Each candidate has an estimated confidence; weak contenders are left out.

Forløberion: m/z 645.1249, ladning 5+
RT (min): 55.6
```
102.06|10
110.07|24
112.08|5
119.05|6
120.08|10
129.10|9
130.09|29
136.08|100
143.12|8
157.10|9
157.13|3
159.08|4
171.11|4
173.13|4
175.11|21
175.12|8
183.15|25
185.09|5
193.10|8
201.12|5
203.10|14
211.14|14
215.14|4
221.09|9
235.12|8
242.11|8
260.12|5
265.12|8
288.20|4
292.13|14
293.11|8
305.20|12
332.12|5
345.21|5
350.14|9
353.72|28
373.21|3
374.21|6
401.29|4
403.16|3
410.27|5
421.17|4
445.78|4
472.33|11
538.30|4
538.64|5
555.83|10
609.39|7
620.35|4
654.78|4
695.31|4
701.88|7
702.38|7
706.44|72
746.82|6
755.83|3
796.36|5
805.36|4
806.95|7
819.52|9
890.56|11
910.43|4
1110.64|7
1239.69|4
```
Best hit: TTGIVM[+15.9949]DSGDGVTHTVPIYEGYALPHAILR + a sodium ion in place of a proton (+21.982 Da) (site open), 90%
Observed mass: 3220.588 Da
Peaks accounted for:
```
102.06|10 imm(E)
110.07|24 imm(H)
112.08|5 ?
119.05|6 ?
120.08|10 ?
129.10|9 internal GV-CO
130.09|29 ?
136.08|100 imm(Y)
143.12|8 internal GI-CO
157.10|9 internal GV
157.13|3 ?
159.08|4 internal TG
171.11|4 internal GI
173.13|4 internal VT-CO
175.11|21 a2+
175.12|8 y1+
183.15|25 internal PI-CO
185.09|5 b2-H2O+
193.10|8 internal GY-CO
201.12|5 internal VT
203.10|14 b2+
211.14|14 internal PI
215.14|4 ?
221.09|9 internal GY
235.12|8 internal PH
242.11|8 b3-H2O+
260.12|5 b3+
265.12|8 ?
288.20|4 y2+
292.13|14 internal GYA
293.11|8 ?
305.20|12 y5++
332.12|5 internal YEG-H2O
345.21|5 a4+
350.14|9 internal YEG
353.72|28 y6++
373.21|3 b4+
374.21|6 internal PIY
401.29|4 y3+
403.16|3 ?
410.27|5 y7++
421.17|4 internal EGYA
445.78|4 y8++
472.33|11 y4+
538.30|4 y14+++
538.64|5 y14+++ isotope
555.83|10 y10++
609.39|7 y5+
620.35|4 y11++
654.78|4 ?
695.31|4 ?
701.88|7 y12++
702.38|7 y12++ isotope
706.44|72 y6+
746.82|6 b15-H2O++
755.83|3 b15++
796.36|5 b16-H2O++
805.36|4 b16++
806.95|7 y14++
819.52|9 y7+
890.56|11 y8+
910.43|4 b18++
1110.64|7 y10+
1239.69|4 y11+
```

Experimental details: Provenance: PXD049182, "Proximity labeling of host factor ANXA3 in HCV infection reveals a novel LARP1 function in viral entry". Sample conditions: organism: Homo sapiens; hepatitis C virus; strain: Huh7.5; material: cell lysate streptavidin pull-down; extract: biotinylated proteins, streptavidin enrichment, in-gel trypsin digest. Proteins were subjected to digestion with trypsin. Mass spectrometer: Q Exactive. Fragmentation method: HCD.